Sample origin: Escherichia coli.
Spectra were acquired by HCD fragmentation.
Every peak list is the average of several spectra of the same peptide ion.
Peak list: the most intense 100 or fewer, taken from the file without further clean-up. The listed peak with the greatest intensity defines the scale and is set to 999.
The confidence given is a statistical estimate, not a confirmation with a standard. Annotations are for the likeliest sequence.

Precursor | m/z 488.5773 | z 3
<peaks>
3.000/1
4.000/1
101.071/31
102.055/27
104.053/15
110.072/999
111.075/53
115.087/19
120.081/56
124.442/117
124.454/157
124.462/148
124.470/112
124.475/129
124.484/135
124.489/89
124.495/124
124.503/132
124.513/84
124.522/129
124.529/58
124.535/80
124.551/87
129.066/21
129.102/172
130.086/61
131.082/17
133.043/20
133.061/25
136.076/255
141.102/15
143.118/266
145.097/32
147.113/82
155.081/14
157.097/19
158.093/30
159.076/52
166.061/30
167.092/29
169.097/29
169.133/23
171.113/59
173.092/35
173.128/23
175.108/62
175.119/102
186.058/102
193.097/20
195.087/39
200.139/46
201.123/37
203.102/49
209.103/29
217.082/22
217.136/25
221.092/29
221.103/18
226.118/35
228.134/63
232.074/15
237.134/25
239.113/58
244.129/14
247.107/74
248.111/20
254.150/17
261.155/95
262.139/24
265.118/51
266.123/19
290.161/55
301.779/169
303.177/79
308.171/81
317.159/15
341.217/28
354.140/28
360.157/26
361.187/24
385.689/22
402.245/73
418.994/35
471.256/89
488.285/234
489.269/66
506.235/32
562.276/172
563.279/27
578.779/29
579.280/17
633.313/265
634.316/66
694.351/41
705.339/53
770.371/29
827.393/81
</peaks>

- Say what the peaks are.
    175.119 y1 +R
  303.177 y3 +GA
  402.245 y4 +V
  562.276 y5 +C[Carbamidomethyl]
  633.313 y6 +A
  317.159 y6^2
  770.371 y7 +H
  385.689 y7^2
  827.393 y8 +G
  578.779 y11^2 +TDI
  171.113 b2 +AV
  308.171 b3 +H
  694.351 b7
  158.093 y1-17
  290.161 b3-18
  506.235 b5-18
  143.118 a2
  228.134 int. VGA
  266.123 int. GHA
  354.140 int. HTD
  110.072 imm(H)
  133.043 imm(C(cam))
  111.075 imm(H) isotope
  563.279 y5 isotope
  579.280 y11^2 isotope
  634.316 y6 isotope

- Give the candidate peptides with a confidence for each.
  1) AVHTDIGHAC[Carbamidomethyl]VGAR - confident, 99%

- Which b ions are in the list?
  b2, b3 and b7.

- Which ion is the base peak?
  m/z 110.072 is labelled imm(H), which refers to the immonium ion of histidine.

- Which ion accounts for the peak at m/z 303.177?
  The signal at m/z 303.177 corresponds to y3, namely the last 3 residues (GAR), charge 1+.

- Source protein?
  Bifunctional (p)ppGpp synthase/hydrolase SpoT (spoT, P0AG24), residues 412 to 425.